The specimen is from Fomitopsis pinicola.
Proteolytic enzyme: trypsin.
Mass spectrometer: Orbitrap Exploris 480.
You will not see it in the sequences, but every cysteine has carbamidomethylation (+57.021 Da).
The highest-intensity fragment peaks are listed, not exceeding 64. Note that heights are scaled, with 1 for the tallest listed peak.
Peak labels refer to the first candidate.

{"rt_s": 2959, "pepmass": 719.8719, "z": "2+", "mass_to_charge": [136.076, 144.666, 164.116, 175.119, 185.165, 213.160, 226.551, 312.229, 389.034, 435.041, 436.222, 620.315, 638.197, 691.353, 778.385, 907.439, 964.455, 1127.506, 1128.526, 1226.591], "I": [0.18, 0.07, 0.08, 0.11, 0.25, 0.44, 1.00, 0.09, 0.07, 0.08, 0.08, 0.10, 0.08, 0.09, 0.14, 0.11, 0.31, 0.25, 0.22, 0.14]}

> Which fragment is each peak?
175.12  y1
620.32  y6
691.35  y7
778.39  y8
907.44  y9
964.46  y10
1127.51  y11
1226.59  y12
213.16  b2
312.23  b3
185.17  a2
136.08  imm. Y

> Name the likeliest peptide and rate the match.
VLVYGESAGGVMTR
Chance of being right: 99%

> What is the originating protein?
Alpha/beta-hydrolase (DAEQUDRAFT_757761, A0A165PH74, Daedalea quercina), residues 362 to 375 (not unique: other genes encoding it, 1).

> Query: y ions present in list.
y1, y6, y7, y8, y9, y10, y11 and y12.

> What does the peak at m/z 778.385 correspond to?
The signal at m/z 778.385 corresponds to y8, namely the last 8 residues (SAGGVMTR), charge 1+.